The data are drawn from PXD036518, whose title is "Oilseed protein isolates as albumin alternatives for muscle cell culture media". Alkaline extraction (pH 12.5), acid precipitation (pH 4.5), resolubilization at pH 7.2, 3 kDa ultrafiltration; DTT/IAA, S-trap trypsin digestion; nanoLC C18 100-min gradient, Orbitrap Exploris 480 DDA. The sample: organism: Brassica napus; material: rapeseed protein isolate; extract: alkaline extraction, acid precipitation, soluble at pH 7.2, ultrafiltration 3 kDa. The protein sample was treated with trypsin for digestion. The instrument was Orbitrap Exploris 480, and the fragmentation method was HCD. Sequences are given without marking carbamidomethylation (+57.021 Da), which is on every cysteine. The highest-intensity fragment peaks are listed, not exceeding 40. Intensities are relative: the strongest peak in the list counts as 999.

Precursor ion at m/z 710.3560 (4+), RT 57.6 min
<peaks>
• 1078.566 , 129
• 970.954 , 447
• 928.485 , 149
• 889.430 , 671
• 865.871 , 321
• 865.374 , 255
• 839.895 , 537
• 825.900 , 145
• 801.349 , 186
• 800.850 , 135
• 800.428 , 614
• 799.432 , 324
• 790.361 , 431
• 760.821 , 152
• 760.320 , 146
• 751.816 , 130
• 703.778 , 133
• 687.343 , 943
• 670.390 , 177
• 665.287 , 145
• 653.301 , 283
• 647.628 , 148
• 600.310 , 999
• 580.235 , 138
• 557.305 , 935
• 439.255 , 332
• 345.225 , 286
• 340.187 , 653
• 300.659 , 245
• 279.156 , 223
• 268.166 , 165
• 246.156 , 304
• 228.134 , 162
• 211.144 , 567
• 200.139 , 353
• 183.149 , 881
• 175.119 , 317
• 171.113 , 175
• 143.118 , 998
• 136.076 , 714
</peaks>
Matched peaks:
| m/z | ion |
|---|---|
| 136.076 | immonium Y |
| 175.119 | y1 |
| 279.156 | y5^2 |
| 340.187 | internal-ELP |
| 345.225 | y3 |
| 439.255 | internal-VELP |
| 557.305 | y5 |
| 670.390 | y6 |
| 790.361 | b15^2 |
| 799.432 | y7 |
| 839.895 | b16^2 |
| 889.430 | b17^2 |
| 970.954 | b18^2 |
Shortlist:
#1 ATFGITDHAQDHLGDVVYVELPDLGR	probable
Chemical formula: C126H192N34O41
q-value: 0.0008
Neutral mass: 2837.395 Da
Residues the ladder does not order: A1-D15, P22-D23, L24-G25